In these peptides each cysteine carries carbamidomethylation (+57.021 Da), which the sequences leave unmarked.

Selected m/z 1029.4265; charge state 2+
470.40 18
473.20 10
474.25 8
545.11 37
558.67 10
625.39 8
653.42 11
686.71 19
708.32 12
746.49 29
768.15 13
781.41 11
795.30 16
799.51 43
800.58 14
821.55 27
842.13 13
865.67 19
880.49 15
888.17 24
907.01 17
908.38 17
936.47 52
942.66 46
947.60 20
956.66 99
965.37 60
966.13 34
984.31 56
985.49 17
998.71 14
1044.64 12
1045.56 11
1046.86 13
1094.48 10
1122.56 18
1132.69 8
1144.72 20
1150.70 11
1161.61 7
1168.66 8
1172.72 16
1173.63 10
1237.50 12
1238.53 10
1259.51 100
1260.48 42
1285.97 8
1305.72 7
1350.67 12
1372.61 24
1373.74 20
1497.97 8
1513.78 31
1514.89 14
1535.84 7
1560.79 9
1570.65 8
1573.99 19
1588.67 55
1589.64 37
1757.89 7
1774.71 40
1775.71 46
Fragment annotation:
| m/z | ion |
|---|---|
| 1259.51 | b10 |
| 956.66 | b15++ |
| 1588.67 | b13 |
| 1775.71 | b14 isotope |
| 799.51 | y6 |
| 1260.48 | b10 isotope |
| 1774.71 | b14 |
| 1589.64 | b13 isotope |
| 545.11 | b4 |
| 1513.78 | y12 |
| 1372.61 | b11 |
| 1373.74 | b11 isotope |
| 470.40 | y3 |
| 908.38 | b7 |
| 795.30 | b6 |
| 800.58 | y6 isotope |
| 1514.89 | y12 isotope |
| 1350.67 | y11 |
| 708.32 | b5 |
| 781.41 | y6-H2O |
| 1150.70 | y9 |
| 1132.69 | y9-H2O |
| 1570.65 | b13-H2O |
Best match: SCCDYSLHVDISEWHK with a sodium ion in place of a proton (+21.982 Da) (unlocalised) (prob. 0.90)

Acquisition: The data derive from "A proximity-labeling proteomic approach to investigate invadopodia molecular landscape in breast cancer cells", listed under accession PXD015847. Sample: Homo sapiens. Digestion protease: trypsin. For these measurements the instrument was LTQ Orbitrap Velos. Low-resolution MS/MS; allow 0.5 m/z on fragment masses.